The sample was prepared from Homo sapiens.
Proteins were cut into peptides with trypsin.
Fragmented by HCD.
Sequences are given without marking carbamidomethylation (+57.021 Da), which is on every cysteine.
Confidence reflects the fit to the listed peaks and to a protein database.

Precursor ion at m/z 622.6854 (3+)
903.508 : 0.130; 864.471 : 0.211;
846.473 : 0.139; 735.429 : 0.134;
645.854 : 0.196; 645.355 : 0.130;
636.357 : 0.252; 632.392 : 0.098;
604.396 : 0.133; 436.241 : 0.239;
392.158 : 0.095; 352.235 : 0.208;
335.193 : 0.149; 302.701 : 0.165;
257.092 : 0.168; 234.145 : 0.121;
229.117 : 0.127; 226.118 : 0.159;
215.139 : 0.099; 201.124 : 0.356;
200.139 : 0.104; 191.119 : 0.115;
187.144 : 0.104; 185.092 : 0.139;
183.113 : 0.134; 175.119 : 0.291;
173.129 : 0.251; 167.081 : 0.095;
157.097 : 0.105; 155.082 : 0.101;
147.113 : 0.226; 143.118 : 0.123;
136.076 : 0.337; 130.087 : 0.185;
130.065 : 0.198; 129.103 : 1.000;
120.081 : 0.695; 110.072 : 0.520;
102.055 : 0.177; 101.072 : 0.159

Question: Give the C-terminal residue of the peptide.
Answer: K (lysine).

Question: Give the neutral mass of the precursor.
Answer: 1865.034 Da, obtained as 3 × (m/z − 1.00728).

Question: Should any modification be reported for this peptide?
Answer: No modifications to list.

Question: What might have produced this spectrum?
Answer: {"TRKFVVDGVEVSITTSK": 0.99}

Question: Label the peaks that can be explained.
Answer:
| m/z | ion |
|---|---|
| 102.06 | imm. E |
| 120.08 | imm. F |
| 129.10 | y1-H2O+ |
| 130.09 | y1-NH3+ |
| 147.11 | y1+ |
| 234.15 | y2+ |
| 335.19 | y3+ |
| 436.24 | y4+ |
| 604.40 | a5+ |
| 632.39 | b5+ |
| 636.36 | y6+ |
| 735.43 | y7+ |
| 864.47 | y8+ |
| 903.51 | b8+ |